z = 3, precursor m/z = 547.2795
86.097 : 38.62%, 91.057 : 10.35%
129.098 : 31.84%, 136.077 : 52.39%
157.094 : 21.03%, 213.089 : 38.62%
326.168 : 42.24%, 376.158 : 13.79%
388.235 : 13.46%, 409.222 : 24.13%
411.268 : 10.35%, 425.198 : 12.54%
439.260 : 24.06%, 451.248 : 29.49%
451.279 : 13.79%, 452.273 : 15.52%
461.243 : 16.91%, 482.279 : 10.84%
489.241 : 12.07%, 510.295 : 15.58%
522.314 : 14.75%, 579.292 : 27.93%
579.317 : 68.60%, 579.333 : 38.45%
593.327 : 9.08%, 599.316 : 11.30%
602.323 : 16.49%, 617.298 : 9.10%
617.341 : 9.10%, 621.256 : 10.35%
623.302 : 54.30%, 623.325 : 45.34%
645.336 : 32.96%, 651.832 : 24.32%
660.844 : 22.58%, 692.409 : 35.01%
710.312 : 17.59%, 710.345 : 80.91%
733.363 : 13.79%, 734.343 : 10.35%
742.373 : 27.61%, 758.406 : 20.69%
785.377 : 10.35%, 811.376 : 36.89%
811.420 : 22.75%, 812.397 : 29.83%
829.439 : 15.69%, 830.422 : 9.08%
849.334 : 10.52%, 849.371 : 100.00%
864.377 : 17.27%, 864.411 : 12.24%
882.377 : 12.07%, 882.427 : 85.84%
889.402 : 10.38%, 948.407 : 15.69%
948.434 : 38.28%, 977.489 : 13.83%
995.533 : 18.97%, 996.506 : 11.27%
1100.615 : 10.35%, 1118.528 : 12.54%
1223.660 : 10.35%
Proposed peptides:
  YGREDLDVLGLSFR 95%
Modified residues: none | Chemical formula: C73H114N20O23 | Theoretical neutral mass: 1638.8366 Da | Explained intensity: 30% | From protein: Beta-arrestin-2 (ARRB2, P32121) | Location: 64-77 | Taxon: Homo sapiens | Measured neutral mass: 1638.817 Da
Ion assignments:
- b7, 849.37
- imm(Y), 136.08
- y11-H2O++, 623.33
- imm(L/I), 86.10
- y5, 579.33
- b8, 948.43
- y6, 692.41
- y3, 409.22
- y9++, 510.30
- y4, 522.31
- b13++, 733.36
- b7++, 425.20
- b10, 1118.53
- b5, 621.26
- b6, 734.34

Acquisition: The biological source of the sample is Homo sapiens. Experimental condition: material: induced pluripotent stem cells; strain: 32R1-P32. Digestion protease: trypsin. Mass spectrometer used: TripleTOF 5600.